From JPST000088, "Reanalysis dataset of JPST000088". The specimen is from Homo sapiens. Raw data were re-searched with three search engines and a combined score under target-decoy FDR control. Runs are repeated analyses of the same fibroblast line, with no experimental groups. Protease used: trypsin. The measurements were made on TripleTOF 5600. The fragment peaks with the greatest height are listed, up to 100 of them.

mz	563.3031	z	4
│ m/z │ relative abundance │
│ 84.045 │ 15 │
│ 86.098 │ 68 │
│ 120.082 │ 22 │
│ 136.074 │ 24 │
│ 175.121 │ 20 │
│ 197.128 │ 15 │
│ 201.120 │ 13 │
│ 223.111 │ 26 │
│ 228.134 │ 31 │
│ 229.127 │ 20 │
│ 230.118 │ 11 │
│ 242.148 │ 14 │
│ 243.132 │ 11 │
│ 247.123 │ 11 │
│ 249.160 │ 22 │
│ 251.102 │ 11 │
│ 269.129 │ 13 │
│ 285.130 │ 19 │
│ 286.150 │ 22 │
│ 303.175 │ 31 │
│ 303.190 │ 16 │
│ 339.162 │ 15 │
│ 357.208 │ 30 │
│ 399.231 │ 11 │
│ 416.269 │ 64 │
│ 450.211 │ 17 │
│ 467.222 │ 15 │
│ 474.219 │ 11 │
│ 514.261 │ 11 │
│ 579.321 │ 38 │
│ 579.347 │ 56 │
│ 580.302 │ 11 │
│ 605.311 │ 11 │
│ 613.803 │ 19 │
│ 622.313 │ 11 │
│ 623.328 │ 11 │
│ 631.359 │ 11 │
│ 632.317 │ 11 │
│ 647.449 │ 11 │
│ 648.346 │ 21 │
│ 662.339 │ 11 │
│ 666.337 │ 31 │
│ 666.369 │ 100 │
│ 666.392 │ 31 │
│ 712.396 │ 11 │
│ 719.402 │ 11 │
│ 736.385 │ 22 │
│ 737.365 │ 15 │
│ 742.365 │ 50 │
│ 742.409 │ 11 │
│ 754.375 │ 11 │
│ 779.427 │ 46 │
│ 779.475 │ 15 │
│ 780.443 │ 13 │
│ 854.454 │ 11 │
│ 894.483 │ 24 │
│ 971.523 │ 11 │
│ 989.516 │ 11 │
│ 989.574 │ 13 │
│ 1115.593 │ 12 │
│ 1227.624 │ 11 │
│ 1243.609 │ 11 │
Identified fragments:
y1 +R	175.121
y2 +Q	303.175
y3 +L	416.269
y4 +Y	579.321
y5 +S	666.369
y6 +L	779.427
y7 +D	894.483
b2 +LN	228.134
b10	1243.609
b10++	622.313
y2-NH3	286.150
y3-NH3	399.231
y5-H2O	648.346
b3-NH3	339.162
b4-NH3	467.222
b10-NH3++	613.803
int(QL)	242.148
int(SY)	251.102
Imm-Q-NH3	84.045
Imm-L/I	86.098
Imm-F	120.082
Imm-Y	136.074
Candidates, best first:
1. LNQQFVHFTQLDLSYLQR - firm
Mods: none
Matched intensity: 49%
Neutral mass: 2249.183 Da
Order not fixed by the main ion series: L1-N2, Q3-Q10